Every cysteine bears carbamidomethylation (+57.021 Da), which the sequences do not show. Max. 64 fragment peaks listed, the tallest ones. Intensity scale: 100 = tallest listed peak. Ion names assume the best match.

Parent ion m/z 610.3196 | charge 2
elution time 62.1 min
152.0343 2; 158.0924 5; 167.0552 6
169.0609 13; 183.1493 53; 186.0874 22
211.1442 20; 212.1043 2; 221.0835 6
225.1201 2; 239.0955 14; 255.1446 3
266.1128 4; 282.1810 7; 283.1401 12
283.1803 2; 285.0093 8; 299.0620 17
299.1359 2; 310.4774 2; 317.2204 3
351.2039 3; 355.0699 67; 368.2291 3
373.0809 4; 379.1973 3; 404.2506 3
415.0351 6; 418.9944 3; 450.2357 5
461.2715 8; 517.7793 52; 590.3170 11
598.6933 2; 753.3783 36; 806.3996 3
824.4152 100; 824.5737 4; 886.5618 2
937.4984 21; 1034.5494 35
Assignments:
317.2204 → y3 +GIK
404.2506 → y4 +S
461.2715 → y5 +G
590.3170 → y6 +E
753.3783 → y7 +Y
824.4152 → y8 +A
937.4984 → y9 +I
1034.5494 → y10 +P
517.7793 → y10²⁺
186.0874 → b2 +AN
283.1401 → b3 +P
806.3996 → y8-H2O
169.0609 → b2-NH3
266.1128 → b3-NH3
379.1973 → b4-NH3
450.2357 → b5-NH3
158.0924 → a2
255.1446 → a3
183.1493 → int(PI-CO)
211.1442 → int(PI)
212.1043 → int(NP)
282.1810 → int(PIA)
Likeliest peptide: ANPIAYEGSGIK, 0.99
Elemental formula: C54H86N14O18 | Monoisotopic mass: 1218.6245 Da | Matched intensity: 73% | Backbone bonds with an ion: 8 of 11 | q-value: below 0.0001 | From protein: Glutamate synthase small subunit gltD (gltD, O67845) | Residues: 406-417 | Taxon: Aquifex aeolicus | Order taken from the database: A1-N2, G10-K12

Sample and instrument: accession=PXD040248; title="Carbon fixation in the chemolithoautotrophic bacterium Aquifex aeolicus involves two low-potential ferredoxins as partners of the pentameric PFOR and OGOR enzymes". Species: Aquifex aeolicus. Conditions of this sample: strain: VF5; material: cells; medium: SME mineral medium with H2/CO2 and thiosulfate; time: late exponential phase; extract: soluble fraction. Protease for the digest: trypsin. The mass spectrometer used was Q Exactive, with HCD as the fragmentation method.